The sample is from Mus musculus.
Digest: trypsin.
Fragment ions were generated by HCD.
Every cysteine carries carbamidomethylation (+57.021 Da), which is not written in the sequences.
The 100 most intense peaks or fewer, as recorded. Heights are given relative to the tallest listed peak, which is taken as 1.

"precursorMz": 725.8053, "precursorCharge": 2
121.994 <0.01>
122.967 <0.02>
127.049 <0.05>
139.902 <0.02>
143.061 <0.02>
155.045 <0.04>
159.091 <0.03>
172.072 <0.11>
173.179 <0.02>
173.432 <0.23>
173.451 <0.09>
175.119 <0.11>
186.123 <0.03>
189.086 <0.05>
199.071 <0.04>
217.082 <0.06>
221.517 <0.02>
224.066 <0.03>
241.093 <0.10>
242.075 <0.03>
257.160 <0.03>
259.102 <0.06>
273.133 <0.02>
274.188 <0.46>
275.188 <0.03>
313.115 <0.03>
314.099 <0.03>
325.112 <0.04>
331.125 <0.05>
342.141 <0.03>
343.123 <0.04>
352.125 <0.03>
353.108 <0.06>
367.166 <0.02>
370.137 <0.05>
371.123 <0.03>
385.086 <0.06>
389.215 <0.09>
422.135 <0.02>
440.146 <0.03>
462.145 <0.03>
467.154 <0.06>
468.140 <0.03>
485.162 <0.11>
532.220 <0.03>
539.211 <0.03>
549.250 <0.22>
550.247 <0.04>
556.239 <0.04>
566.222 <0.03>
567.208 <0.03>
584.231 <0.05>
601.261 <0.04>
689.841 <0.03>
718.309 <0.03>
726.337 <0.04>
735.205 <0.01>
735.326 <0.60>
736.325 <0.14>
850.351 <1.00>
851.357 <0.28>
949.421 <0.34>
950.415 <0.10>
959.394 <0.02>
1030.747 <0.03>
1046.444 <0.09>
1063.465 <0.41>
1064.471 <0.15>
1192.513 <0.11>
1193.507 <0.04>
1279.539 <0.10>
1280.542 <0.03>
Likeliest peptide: GNSENVDWCDVR
Confidence in the match: very strong
Could also be: nothing close
Calculated monoisotopic mass: 1449.5943 Da | Error: +1.2 ppm | Source protein: Tudor domain-containing protein 6 (Tdrd6, P61407) | Position in protein: 579-590 | Taxon: Mus musculus | Measured neutral mass: 1449.596 Da
Labelled peaks:
155.045,b2-NH3
159.091,imm(W)
172.072,b2
175.119,y1
189.086,internal SE-CO
199.071,internal SE-H2O
217.082,internal SE
241.093,b3-H2O
242.075,b3-NH3
257.160,y2-NH3
259.102,b3
274.188,y2
275.188,y2 isotope
313.115,internal NSE-H2O
331.125,internal NSE
370.137,b4-H2O
371.123,b4-NH3
389.215,y3
462.145,internal DWC
485.162,b5-NH3
532.220,y4-NH3
549.250,y4
584.231,b6-NH3
601.261,b6
735.326,y5
736.325,y5 isotope
850.351,y6
851.357,y6 isotope
949.421,y7
1046.444,y8-NH3
1063.465,y8
1064.471,y8 isotope
1192.513,y9
1193.507,y9 isotope
1279.539,y10
1280.542,y10 isotope